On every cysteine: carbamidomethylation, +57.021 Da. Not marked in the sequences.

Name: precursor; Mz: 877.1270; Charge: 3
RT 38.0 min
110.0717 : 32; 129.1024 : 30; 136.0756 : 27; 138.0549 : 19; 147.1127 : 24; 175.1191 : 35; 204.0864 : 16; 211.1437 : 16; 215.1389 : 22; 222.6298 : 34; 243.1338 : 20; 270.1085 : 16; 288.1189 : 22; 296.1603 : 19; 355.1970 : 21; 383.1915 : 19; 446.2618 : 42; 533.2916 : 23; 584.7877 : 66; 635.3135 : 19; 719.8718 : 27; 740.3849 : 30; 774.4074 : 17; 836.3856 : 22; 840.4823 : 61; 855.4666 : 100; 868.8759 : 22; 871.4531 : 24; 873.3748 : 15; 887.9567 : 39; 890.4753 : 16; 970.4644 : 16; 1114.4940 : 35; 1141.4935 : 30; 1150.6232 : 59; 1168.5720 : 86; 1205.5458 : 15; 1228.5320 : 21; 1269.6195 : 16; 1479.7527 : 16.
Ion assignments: [(855.4666, "b8"), (1168.5720, "y11"), (584.7877, "y11^2"), (1150.6232, "b11"), (887.9567, "y17^2"), (175.1191, "y1"), (110.0717, "imm H"), (740.3849, "y14^2"), (871.4531, "parent-NH3^3"), (215.1389, "internal LT"), (635.3135, "y12^2"), (296.1603, "internal PPT"), (1269.6195, "y12"), (970.4644, "y9"), (1479.7527, "y14"), (211.1437, "internal PL")]
Peptide candidates:
  LRGTQEVAPPTPLTPTSHTANTSPR: 90%
Chemical formula: C112H185N35O38; Mass error: -1.1 ppm; Explained intensity: 50%; Backbone bonds with an ion: 6 of 24; Protein match: Casein kinase I isoform delta (CSNK1D, P48730); Residues: 334-358; Protein's organism: Homo sapiens; Residues the ladder does not order: L1-A8, P9-T11, P12-L13, P15-T16, S17-P24

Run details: Sample organism: Homo sapiens. Sample conditions: material: kidney tissue; method: LC-MS/MS, Q Exactive HF. The enzyme used for digestion was trypsin. Frag. method: HCD.